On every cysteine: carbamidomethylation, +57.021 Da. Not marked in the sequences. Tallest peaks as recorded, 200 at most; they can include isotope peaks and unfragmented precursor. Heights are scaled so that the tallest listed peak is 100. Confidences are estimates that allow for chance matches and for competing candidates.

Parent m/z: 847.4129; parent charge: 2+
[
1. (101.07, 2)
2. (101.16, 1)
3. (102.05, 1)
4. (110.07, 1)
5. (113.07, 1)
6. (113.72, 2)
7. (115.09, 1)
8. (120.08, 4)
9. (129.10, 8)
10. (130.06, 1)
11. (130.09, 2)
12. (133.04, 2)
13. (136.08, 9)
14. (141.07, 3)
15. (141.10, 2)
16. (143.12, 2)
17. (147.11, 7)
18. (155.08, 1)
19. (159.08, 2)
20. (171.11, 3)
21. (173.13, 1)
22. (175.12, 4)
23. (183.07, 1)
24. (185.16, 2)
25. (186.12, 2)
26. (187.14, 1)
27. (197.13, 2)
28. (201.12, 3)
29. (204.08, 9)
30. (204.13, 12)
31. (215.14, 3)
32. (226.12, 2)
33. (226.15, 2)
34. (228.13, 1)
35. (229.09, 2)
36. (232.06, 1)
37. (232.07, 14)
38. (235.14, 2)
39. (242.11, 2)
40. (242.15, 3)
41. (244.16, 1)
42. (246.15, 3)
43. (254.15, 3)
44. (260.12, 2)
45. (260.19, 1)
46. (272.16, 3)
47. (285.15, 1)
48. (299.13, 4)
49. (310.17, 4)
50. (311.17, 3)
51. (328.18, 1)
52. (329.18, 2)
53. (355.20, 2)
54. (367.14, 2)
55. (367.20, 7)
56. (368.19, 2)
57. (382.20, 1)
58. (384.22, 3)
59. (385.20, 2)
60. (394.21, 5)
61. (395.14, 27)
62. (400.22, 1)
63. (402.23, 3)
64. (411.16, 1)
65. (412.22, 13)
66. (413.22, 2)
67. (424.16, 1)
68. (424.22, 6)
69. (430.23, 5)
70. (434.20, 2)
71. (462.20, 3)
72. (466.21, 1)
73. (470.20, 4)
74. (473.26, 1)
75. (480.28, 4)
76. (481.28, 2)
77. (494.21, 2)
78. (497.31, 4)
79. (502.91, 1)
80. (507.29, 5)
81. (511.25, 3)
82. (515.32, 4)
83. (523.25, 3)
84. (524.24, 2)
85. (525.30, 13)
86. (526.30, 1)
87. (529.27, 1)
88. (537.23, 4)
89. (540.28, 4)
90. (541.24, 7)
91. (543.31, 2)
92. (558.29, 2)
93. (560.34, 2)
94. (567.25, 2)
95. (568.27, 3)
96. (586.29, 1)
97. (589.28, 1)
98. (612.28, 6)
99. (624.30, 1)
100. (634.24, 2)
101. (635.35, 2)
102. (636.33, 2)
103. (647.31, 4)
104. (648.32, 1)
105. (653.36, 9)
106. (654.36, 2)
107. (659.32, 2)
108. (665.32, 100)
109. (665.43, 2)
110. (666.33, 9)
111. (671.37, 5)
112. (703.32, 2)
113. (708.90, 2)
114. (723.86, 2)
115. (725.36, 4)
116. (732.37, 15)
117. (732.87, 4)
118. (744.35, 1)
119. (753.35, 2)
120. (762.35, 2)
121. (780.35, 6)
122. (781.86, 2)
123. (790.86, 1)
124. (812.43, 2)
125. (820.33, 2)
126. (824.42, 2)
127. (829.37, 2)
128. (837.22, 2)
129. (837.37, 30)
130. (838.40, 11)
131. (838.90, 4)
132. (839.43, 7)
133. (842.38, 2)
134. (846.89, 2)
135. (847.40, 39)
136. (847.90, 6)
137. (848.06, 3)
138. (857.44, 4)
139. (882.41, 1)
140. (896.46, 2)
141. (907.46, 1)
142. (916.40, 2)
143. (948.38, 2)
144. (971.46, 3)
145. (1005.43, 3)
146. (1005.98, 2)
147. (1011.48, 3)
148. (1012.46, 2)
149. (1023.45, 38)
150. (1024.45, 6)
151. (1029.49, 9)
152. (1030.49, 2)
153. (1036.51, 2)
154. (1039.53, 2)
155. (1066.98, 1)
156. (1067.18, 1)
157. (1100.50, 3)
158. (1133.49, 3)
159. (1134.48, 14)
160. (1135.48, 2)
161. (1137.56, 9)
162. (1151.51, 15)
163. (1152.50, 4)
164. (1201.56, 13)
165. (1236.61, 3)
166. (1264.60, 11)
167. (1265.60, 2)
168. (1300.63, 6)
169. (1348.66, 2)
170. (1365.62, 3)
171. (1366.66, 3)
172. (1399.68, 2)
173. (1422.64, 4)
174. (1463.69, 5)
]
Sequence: LGTGTLQWGDPGSGYGK
Assignment confidence: 99%
Mods: none
Molecular formula: C75H112N20O25
Calculated monoisotopic mass: 1692.8107 Da
Backbone bonds with an ion: 16 of 16
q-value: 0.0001
Protein match: NADP-dependent oxidoreductase domain-containing protein (AXG93_3661s1300, A0A176VMD5)
Residues: 76-92
Peaks accounted for:
y1 +K: 147.11
y2 +G: 204.13
y3 +Y: 367.20
y4 +G: 424.22
y5 +S: 511.25
y6 +G: 568.27
y7 +P: 665.32
y8 +D: 780.35
y9 +G: 837.37
y10 +W: 1023.45
y11 +Q: 1151.51
y12 +L: 1264.60
y13 +T: 1365.62
y14 +G: 1422.64
y15²⁺ +T: 762.35
y16²⁺ +G: 790.86
b2 +LG: 171.11
b3 +T: 272.16
b4 +G: 329.18
b5 +T: 430.23
b6 +L: 543.31
b7 +Q: 671.37
b8 +W: 857.44
b10 +GD: 1029.49
y1-H2O: 129.10
y1-NH3: 130.09
y2-H2O: 186.12
y7-H2O: 647.31
y10-H2O: 1005.43
y11-H2O: 1133.49
y11-NH3: 1134.48
y11-H2O²⁺: 567.25
y12-NH3²⁺: 624.30
y14-NH3²⁺: 703.32
y15-H2O²⁺: 753.35
y16-H2O²⁺: 781.86
b3-H2O: 254.15
b4-H2O: 311.17
b5-H2O: 412.22
b6-H2O: 525.30
b7-H2O: 653.36
b8-H2O: 839.43
b9-H2O: 896.46
b10-H2O: 1011.48
b10-NH3: 1012.46
a2: 143.12
a3: 244.16
a5: 402.23
a6: 515.32
prec-H2O²⁺: 838.40
internal GT-H2O: 141.07
internal PG: 155.08
internal GT: 159.08
internal TL-CO: 187.14
internal TL-H2O: 197.13
internal TL: 215.14
internal PGS: 242.11
internal LQ: 242.15
internal TGT: 260.12
internal PGSG: 299.13
internal GTLQ: 400.22
internal PGSGY: 462.20
internal TLQW: 529.27
imm Q: 101.07
imm Y: 136.08
b5-H2O iso1: 413.22
b6-H2O iso1: 526.30
b7-H2O iso1: 654.36
y7 iso1: 666.33
prec-H2O²⁺ iso1: 838.90
y10 iso1: 1024.45
b10 iso1: 1030.49
y11-NH3 iso1: 1135.48
y12 iso1: 1265.60

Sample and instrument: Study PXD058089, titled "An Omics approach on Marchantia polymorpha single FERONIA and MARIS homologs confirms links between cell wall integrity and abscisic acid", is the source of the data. Sample origin: Marchantia polymorpha. The sample: run type: fraction series; material: thallus with rhizoids; pooled conditions: Tak-1, Tak-2, Mpfer-1, Mpmri-1; extract: strong cation exchange fractionation; fraction: SCX fraction 6. Proteolysis was carried out with trypsin. The spectra come from Q Exactive Plus, and fragmentation was by HCD.